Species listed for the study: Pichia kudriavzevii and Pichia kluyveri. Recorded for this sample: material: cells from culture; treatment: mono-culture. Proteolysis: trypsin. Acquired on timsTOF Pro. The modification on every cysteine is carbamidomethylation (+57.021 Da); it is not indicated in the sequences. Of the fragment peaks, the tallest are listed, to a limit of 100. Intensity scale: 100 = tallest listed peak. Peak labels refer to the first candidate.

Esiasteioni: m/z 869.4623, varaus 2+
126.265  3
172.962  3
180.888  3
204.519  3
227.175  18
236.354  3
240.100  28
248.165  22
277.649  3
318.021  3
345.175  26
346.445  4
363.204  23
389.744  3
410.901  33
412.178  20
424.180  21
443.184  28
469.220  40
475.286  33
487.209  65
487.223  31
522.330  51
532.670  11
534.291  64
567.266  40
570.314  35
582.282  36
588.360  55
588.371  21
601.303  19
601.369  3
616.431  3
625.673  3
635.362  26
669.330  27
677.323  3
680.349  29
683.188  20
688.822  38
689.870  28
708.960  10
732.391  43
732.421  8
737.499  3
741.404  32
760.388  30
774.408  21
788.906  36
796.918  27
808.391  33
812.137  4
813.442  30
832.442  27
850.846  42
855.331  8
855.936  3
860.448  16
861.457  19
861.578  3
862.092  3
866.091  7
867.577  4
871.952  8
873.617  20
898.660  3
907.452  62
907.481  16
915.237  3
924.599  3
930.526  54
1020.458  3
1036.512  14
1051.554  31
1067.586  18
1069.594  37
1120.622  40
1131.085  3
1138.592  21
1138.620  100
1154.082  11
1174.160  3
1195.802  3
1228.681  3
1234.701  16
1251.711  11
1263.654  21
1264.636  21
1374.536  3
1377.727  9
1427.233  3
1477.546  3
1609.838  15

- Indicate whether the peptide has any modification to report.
  Yes - acetylation on the N-terminus.

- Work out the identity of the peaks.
  y2+ (248.165), y4+ (475.286), y5+ (588.371), y8+ (930.526), y9+ (1067.586), y9++ (534.291), y10+ (1138.620), y11+ (1251.711), b4+ (487.209), b7+ (808.391), b8+ (907.452), b9+ (1036.512), b11+ (1263.654), y3-NH3+ (345.175), y7-H2O+ (813.442), y10-H2O+ (1120.622), y11-NH3+ (1234.701), y13-NH3++ (732.391), b2-H2O+ (240.100), b5-H2O+ (582.282), b10-NH3++ (567.266), b12-NH3++ (680.349), precursor-H2O++ (860.448), int. LI (227.175)

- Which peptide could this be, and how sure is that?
    [Acetyl]-SQQTIAHVENLINTK (0.99)

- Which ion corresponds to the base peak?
  Ion: y10+. m/z: 1138.620. Corresponds to the last 10 residues (AHVENLINTK), charge 1+.

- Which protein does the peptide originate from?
  Dithiol glutaredoxin (DAPK24_053590, A0AAV5RDS7, Pichia kluyveri), residues 2 to 16.

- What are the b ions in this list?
  b4, b7, b8, b9 and b11.